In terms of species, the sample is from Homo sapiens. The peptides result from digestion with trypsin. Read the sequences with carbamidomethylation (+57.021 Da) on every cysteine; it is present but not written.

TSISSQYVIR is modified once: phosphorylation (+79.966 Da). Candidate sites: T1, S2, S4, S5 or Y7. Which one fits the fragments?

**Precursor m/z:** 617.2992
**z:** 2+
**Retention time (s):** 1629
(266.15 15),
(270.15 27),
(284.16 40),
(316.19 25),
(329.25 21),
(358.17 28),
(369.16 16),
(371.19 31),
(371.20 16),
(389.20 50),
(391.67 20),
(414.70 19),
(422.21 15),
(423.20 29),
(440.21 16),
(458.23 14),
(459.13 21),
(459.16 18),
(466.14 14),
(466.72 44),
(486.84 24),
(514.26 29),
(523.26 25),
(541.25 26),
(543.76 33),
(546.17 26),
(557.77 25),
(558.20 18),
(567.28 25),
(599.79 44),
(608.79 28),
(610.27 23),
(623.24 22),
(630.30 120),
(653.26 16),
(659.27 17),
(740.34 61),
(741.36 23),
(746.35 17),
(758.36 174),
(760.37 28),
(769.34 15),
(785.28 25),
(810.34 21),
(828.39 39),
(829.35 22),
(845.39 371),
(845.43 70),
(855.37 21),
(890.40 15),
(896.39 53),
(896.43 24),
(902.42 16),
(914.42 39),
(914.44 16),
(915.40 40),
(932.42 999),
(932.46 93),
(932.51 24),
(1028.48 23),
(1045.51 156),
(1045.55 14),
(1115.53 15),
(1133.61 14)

The fragment evidence, y4 at 630.30 and y5 at 758.36, agrees with Y7 but not with S5. A fit to y4 at 630.30, y5 at 758.36 and y6 at 845.39 is obtained with Y7 and not with S4. Compatible with y5 at 758.36, y6 at 845.39 and y7 at 932.42: Y7. Not compatible: S2. site: Y7 | peptide: TSISSQY[+79.9663]VIR.

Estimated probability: 0.99
Peak assignments: y4 = 630.30; y5 = 758.36; y6 = 845.39; y6++ = 423.20; y7 = 932.42; y7++ = 466.72; y8 = 1045.51; y8++ = 523.26; b4 = 389.20; y7-H2O = 914.42; y7-NH3 = 915.40; y8-NH3 = 1028.48; y9-H2O++ = 557.77; b3-H2O = 284.16; b4-H2O = 371.19; b5-H2O = 458.23; int SQY[+79.9663] = 459.13; int SQY[+79.9663]V = 558.20